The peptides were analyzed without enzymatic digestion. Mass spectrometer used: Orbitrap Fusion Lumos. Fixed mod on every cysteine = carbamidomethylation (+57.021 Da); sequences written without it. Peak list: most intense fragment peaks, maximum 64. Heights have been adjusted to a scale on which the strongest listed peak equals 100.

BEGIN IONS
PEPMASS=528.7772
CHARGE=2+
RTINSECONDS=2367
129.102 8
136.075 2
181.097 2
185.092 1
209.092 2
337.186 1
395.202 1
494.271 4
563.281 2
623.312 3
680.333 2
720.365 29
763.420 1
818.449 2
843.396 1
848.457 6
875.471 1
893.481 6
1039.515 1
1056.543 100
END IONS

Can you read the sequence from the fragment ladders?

The precursor has m/z 528.7772 and charge 2+, which gives a neutral mass of 1055.540 Da.

The y ions, taken from the C-terminus, build up from water plus a proton (19.018):
y? 395.202: +376.184 = a gap, left open
y? 494.271: +99.069 = V
y? 623.312: +129.041 = E
y? 720.365: +97.053 = P
y? 848.457: +128.092 = K
MH+ - last y ion: 208.09 = maybe A + H; order not shown

Stepping through the b ions from the N-terminus, beginning from a proton (1.007):
b2 209.092: +208.085 = maybe A + H; order not shown
b3 337.186: +128.094 = K
b5 563.281: +226.095 = maybe E + P; order not shown
b7 818.449: +255.168 = maybe R + V; order not shown
b8 875.471: +57.022 = G
Remaining mass between the last b ion and MH+ - H2O: 163.07 = Y

Given the precursor mass, the b ion at 818.449 and the y ion at 395.202 break bonds that are 156.10 apart: R

What the steps support is <gap 208.085>KPEVRGY; they leave the rest open.

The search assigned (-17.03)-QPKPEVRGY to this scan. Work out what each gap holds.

- (-17.03)-QP: calculated 208.085, observed 208.085
Whole peptide: calculated 1055.540 Da, measured 1055.540.

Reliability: 0.99
What each peak is:
- immonium Y, 136.075
- a2, 181.097
- b2, 209.092
- b3, 337.186
- y3, 395.202
- y4, 494.271
- b5, 563.281
- y5, 623.312
- y6, 720.365
- b7, 818.449
- y7, 848.457
- b8, 875.471
- parent, 1056.543